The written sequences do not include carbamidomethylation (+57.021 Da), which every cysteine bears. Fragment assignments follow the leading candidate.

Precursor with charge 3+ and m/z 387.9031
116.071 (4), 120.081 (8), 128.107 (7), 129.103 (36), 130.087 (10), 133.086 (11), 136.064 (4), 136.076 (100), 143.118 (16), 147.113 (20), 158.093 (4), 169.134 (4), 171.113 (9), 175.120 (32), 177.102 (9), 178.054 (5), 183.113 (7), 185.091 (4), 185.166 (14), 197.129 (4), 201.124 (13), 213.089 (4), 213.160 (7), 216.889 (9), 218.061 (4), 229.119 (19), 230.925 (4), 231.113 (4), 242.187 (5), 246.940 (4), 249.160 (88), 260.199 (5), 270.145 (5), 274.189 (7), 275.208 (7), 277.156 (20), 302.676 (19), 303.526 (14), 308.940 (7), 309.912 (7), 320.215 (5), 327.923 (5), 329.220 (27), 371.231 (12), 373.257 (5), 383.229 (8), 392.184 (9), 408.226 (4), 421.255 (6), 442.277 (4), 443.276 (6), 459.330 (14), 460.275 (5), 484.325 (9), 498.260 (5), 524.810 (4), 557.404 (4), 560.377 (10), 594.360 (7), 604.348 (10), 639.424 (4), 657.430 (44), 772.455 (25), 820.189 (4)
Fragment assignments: y1 +K 147.113, y2 +K 275.208, y4 +AL 459.330, y5 +T 560.377, y6 +P 657.430, y6++ 329.220, y7 +D 772.455, y8++ +I 443.276, y9++ +Y 524.810, b2 +LY 277.156, y1-H2O 129.103, y1-NH3 130.087, y6-H2O 639.424, y6-H2O++ 320.215, a2 249.160, DP-CO internal 185.091, ID-CO internal 201.124, DP internal 213.089, ID internal 229.119, LK internal 242.187, PTA internal 270.145, PTAL internal 383.229, YID internal 392.184, imm. Y 136.076
ID: LYIDPTALKK, 99%
Chemical formula: C55H92N12O15
Calculated mass: 1160.6805 Da
Matched intensity: 61%
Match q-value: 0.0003
Protein match: Flagellar hook-associated protein 2 (fliD, A0ABT6TU16)
Protein positions: 494-503
Measured neutral mass: 1160.687 Da
Order not shown by the fragments: A7-L8

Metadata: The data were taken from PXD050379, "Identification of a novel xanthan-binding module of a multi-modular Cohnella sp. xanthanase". Taxon: Cohnella sp. Recorded for this sample: strain: 56 VKM B-36720; genome: JAZDQE000000000; material: culture supernatant (secretome); extract: in-gel tryptic digest. The protease here was trypsin. The fragmentation method was HCD, and the measurements were made on Q Exactive HF.